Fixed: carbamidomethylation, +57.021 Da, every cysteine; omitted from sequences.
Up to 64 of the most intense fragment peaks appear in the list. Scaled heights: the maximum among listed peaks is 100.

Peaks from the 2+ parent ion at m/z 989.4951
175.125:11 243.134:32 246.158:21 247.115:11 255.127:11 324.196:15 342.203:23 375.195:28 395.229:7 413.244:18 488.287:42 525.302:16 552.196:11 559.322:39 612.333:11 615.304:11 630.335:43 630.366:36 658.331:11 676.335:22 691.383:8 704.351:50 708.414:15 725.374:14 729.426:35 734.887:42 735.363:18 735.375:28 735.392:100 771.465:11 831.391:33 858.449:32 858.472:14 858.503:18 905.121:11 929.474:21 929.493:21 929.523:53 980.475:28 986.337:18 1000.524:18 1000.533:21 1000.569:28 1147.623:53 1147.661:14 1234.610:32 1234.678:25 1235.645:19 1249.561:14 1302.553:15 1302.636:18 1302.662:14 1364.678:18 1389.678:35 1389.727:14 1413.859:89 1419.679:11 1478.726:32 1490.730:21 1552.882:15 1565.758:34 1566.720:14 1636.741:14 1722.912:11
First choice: ELVASDESFAAEVAALEAR
Confidence: almost certain, 99%
Mods: none | Explained intensity: 38% | Backbone bonds with an ion: 15 of 18 | Observed mass: 1976.976 Da
Fragment ions: 243.134 = b2, 246.158 = y2, 324.196 = b3-H2O, 342.203 = b3, 375.195 = y3, 395.229 = b4-H2O, 413.244 = b4, 488.287 = y4, 559.322 = y5, 615.304 = b6, 630.366 = y6, 729.426 = y7, 831.391 = b8, 858.472 = y8, 929.493 = y9, 980.475 = parent-H2O^2, 1000.533 = y10, 1147.623 = y11, 1249.561 = b12, 1419.679 = b14, 1478.726 = y14, 1490.730 = b15, 1565.758 = y15

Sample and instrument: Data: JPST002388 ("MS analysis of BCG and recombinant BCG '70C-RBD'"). Sample details: organism: Mycobacterium bovis BCG; medium: Sauton medium; extract: SDS-PAGE gel band, in-gel trypsin digest. The enzyme used for digestion was trypsin. For these measurements the instrument was TripleTOF 5600.